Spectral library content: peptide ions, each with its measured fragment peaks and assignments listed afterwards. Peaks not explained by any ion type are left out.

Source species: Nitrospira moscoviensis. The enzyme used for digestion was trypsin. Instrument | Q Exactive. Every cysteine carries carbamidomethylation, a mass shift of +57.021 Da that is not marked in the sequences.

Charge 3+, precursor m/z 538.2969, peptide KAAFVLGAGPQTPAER
	120.080=24 Imm-F
	127.086=17 b(3)-H2O(2+)
	129.065=7 int. GA
	155.080=13 int. GP
	175.118=32 y(1)
	219.111=7 int. AF
	226.118=32 int. PQ
	236.628=21 y(4)(2+)
	283.141=9 int. GPQ
	290.148=11 int. AAF
	298.139=6 int. PAE
	318.180=7 int. AFV
	327.164=9 int. PQT
	375.199=13 y(3)
	390.702=10 y(7)-H2O(2+)
	391.197=12 y(7)-NH3(2+)
	399.707=18 y(7)(2+)
	455.223=16 y(4)-NH3
	472.248=100 y(4)
	489.319=8 a(5)
	517.311=38 b(5)
	573.295=57 y(5)
	630.392=10 b(6)
	683.340=12 y(6)-H2O
	684.328=23 y(6)-NH3
	687.414=26 b(7)
	701.354=24 y(6)
	758.454=12 b(8)
	798.404=24 y(7)
	815.472=29 b(9)
	855.429=16 y(8)
ID confidence: secure

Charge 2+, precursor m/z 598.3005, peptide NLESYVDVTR
	84.045=22 Imm-E-H2O
	86.097=100 Imm-L/I
	87.056=13 a(1)
	88.040=10 Imm-D
	102.055=20 Imm-E
	112.087=14 Imm-R-NH3
	136.075=49 Imm-Y
	175.119=53 y(1)
	200.139=35 a(2)
	228.133=16 b(2)
	375.236=9 y(3)
	589.334=10 y(5)
	839.419=20 y(7)
	968.456=15 y(8)
ID confidence: probable

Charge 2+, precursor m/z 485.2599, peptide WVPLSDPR
	70.066=18 Imm-P
	72.081=4 Imm-V
	86.097=24 Imm-L/I
	112.086=2 Imm-R-NH3
	157.107=1 y(1)-H2O
	158.091=4 y(1)-NH3
	159.091=6 Imm-W
	175.118=17 y(1)
	254.159=2 y(2)-H2O
	255.143=4 y(2)-NH3
	258.159=29 a(2)
	272.170=100 y(2)
	286.153=4 b(2)
	298.175=2 int. PLS
	316.147=1 int. LSD
	413.200=13 int. PLSD
	587.311=2 y(5)
	684.364=13 y(6)
ID confidence: secure

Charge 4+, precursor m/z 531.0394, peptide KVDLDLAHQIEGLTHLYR
	175.118=46 y(1)
	187.106=8 int. VD-CO
	197.127=13 int. LT-H2O
	201.122=75 int. DL-CO
	209.102=23 int. AH
	215.102=17 int. VD
	215.137=10 int. LT
	223.154=8 int. HL-CO
	229.117=32 int. DL
	239.112=11 int. TH
	251.149=8 int. HL
	266.123=27 int. HQ
	294.665=63 y(4)(2+)
	300.153=10 int. DLA
	321.153=9 y(2)-NH3
	326.170=8 b(3)-NH3
	337.159=11 int. AHQ
	338.181=55 y(2)
	344.143=36 int. DLD
	345.187=29 y(5)(2+)
	430.241=16 y(7)(2+)
	446.744=10 b(8)(2+)
	450.242=13 int. LAHQ
	451.264=100 y(3)
	485.753=11 y(8)-H2O(2+)
	502.262=8 b(9)-NH3(2+)
	510.774=26 b(9)(2+)
	551.302=11 y(9)(2+)
	554.279=14 b(5)-NH3
	571.303=19 b(5)
	588.322=72 y(4)
	606.327=26 y(10)-H2O(2+)
	660.347=14 b(12)(2+)
	683.861=30 y(11)(2+)
	684.365=31 y(11)(2+) iso1
	689.369=60 y(5)
	719.378=12 y(12)(2+)
	755.427=18 b(7)
	833.432=14 y(14)(2+)
	859.473=51 y(7)
	892.476=14 b(8)
	988.516=53 y(8)
	1101.600=35 y(9)
	1229.654=24 y(10)
ID confidence: secure